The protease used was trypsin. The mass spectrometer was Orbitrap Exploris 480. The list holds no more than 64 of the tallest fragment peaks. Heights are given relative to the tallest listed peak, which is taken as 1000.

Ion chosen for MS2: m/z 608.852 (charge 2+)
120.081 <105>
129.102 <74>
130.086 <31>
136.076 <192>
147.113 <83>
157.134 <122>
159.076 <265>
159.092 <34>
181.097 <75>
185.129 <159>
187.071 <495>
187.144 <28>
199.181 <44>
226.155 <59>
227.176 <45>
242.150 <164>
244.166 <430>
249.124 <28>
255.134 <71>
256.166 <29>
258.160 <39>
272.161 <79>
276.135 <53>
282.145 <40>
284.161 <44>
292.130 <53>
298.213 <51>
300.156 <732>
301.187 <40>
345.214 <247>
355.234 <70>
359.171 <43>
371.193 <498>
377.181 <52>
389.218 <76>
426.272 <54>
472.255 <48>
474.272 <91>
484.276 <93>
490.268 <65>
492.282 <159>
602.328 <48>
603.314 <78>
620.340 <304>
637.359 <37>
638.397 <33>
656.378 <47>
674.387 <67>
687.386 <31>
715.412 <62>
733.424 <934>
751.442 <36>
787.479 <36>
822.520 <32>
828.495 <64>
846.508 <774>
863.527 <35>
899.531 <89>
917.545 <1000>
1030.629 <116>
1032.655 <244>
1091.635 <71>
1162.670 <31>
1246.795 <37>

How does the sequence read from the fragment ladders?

The neutral mass of the precursor (m/z 608.852, 2+) is 1215.689 Da.

y ladder, starting at 19.018 for water plus a proton, read from the C-terminus:
y1 147.113: +128.095 = K
y2 244.166: +97.053 = P
y3 345.214: +101.048 = T
y4 492.282: +147.068 = F
y5 620.340: +128.058 = Q
y6 733.424: +113.084 = L/I
y7 846.508: +113.084 = L/I
y8 917.545: +71.037 = A
y9 1030.629: +113.084 = L/I
Last y ion to whole peptide (MH+): 186.07 = a gap consistent with W, or A + D, or E + G

b-ion series, N-terminus onward, starting at 1.007 (a proton):
b ion 187.071: +186.064 = a gap consistent with W, or A + D, or E + G
b ion 300.156: +113.085 = L/I
b ion 371.193: +71.037 = A
b ion 484.276: +113.083 = L/I

The steps fix [gap 186.064]LALLQFTPK, where a mass stands for residues that they leave open. L stands for leucine or isoleucine, which have the same mass.

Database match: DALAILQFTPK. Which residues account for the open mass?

186.064 = DA (calculated 186.064)
Total: 1215.686 Da calculated, 1215.689 Da from the precursor.

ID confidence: firm
Fragment assignments:
917.545,y8+
733.424,y6+
846.508,y7+
300.156,b3+
371.193,b4+
187.071,b2+
244.166,y2+
620.340,y5+
159.076,a2+
345.214,y3+
242.150,internal LQ
492.282,y4+
185.129,internal AL
157.134,internal AL-CO
1030.629,y9+
120.081,imm. F
484.276,b5+
474.272,y4-H2O+
899.531,y8-H2O+
147.113,y1+
272.161,a3+
603.314,y5-NH3+
389.218,internal LQF
129.102,y1-H2O+
355.234,internal ILQ
490.268,internal LQFT
828.495,y7-H2O+
715.412,y6-H2O+
226.155,y2-H2O+
426.272,internal AILQ
276.135,internal QF
377.181,internal QFT
298.213,internal LAI
602.328,y5-H2O+
227.176,internal IL
199.181,internal IL-CO
359.171,internal QFT-H2O
282.145,b3-H2O+
130.086,y1-NH3+
256.166,internal ALA
249.124,internal FT